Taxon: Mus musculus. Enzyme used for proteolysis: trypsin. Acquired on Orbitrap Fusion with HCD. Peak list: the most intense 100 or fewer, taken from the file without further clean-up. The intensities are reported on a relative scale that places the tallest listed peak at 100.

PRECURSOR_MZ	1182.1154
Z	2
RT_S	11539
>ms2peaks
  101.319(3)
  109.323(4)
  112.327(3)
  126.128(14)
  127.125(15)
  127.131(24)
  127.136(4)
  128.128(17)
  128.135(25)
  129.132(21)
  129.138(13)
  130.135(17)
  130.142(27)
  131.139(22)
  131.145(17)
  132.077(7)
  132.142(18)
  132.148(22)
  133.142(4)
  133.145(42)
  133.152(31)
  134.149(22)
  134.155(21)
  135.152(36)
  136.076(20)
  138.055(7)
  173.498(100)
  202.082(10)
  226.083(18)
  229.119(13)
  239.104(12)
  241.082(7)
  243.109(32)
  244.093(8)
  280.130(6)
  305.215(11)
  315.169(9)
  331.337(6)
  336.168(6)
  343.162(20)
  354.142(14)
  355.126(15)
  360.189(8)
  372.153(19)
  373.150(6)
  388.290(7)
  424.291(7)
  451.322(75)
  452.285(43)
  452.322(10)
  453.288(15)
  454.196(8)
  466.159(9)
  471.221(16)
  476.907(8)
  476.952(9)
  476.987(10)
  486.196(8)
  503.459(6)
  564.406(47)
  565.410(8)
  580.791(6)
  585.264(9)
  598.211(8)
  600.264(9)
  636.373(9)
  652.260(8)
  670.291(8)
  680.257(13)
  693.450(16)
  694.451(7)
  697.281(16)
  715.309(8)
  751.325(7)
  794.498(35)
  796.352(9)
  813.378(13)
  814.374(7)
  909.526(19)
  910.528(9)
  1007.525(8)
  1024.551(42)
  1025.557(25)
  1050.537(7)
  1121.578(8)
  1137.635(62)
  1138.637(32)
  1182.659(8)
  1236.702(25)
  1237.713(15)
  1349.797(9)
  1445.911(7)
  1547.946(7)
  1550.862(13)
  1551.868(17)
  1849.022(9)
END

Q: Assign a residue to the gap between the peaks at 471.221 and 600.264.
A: The difference is 129.043, which corresponds to glutamate (E), residue mass 129.043.

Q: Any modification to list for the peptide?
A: Yes. On the peptide: a TMTpro tag on K18.

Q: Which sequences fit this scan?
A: VENQENVSNLVIDDTELK(tmtpro)
Chance of being right: 99%

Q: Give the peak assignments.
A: 451.322 (y1); 564.406 (y2); 693.450 (y3); 794.498 (y4); 909.526 (y5); 1024.551 (y6); 1137.635 (y7); 1236.702 (y8); 1349.797 (y9); 1550.862 (y11); 229.119 (b2); 343.162 (b3); 471.221 (b4); 600.264 (b5); 813.378 (b7); 1007.525 (y6-17); 454.196 (b4-17); 697.281 (b6-17); 796.352 (b7-17); 315.169 (a3); 202.082 (internal-SN); 226.083 (internal-EN-18); 243.109 (internal-NQ); 244.093 (internal-EN); 354.142 (internal-ENQ-18); 372.153 (internal-ENQ); 486.196 (internal-NQEN); 305.215 (tag ion); 126.128 (reporter ion); 127.125 (reporter ion); 127.131 (reporter ion); 127.136 (reporter ion); 128.128 (reporter ion); 128.135 (reporter ion); 129.132 (reporter ion); 129.138 (reporter ion); 130.135 (reporter ion); 130.142 (reporter ion); 131.139 (reporter ion); 131.145 (reporter ion); 132.142 (reporter ion); 132.148 (reporter ion); 133.142 (reporter ion); 133.145 (reporter ion); 133.152 (reporter ion); 134.149 (reporter ion); 134.155 (reporter ion); 135.152 (reporter ion); 452.322 (y1 M+1); 565.410 (y2 M+1); 694.451 (y3 M+1); 910.528 (y5 M+1); 1025.557 (y6 M+1); 1138.637 (y7 M+1); 1237.713 (y8 M+1); 1551.868 (y11 M+1)

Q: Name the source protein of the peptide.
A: Adenylyl cyclase-associated protein 1 (Cap1, P40124), residues 330 to 347.